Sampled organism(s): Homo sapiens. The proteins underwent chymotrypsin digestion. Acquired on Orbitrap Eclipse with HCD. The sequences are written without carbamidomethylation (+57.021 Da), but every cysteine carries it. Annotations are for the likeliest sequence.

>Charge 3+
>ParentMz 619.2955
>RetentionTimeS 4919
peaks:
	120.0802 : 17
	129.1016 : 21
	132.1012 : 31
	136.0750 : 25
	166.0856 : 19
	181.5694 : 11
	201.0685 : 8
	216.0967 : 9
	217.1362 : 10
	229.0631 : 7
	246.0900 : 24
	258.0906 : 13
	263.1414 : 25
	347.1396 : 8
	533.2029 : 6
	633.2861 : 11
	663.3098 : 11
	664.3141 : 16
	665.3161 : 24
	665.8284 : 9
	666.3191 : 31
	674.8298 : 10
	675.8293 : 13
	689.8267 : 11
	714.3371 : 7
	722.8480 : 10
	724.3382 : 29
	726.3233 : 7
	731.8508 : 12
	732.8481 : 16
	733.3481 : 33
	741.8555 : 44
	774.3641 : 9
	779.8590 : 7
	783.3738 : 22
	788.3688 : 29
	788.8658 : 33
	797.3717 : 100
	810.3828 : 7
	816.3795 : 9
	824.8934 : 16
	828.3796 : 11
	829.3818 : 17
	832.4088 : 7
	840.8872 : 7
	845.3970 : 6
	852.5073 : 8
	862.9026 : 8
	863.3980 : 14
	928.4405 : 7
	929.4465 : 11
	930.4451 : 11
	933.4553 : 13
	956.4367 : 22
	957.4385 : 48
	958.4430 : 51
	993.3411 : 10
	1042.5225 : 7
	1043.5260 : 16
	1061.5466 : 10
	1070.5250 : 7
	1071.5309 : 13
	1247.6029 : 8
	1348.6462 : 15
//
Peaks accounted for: 132.1012 y1 | 263.1414 y2 | 246.0900 b2 | 347.1396 b3 | 533.2029 b5 | 863.3980 b8 | 633.2861 b11^2+ | 689.8267 b12^2+ | 733.3481 b13^2+ | 797.3717 b14^2+ | 862.9026 b15^2+ | 229.0631 b2-17 | 845.3970 b8-18 | 724.3382 b13-18^2+ | 788.3688 b14-18^2+ | 788.8658 b14-17^2+ | 928.4405 precursor^2+
Leading candidate: MNTGEKTTMRDLSQML - 99%
Elemental formula: C74H130N22O27S3
Calculated mass: 1854.8638 Da
Error: +0.5 ppm
Intensity explained: 35%
Bonds covered: 9 of 15
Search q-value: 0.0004
From protein: Syntaxin-binding protein 1 (STXBP1, P61764)
Protein's organism: Homo sapiens
Measured neutral mass: 1854.865 Da
Termini: one end was not made by the enzyme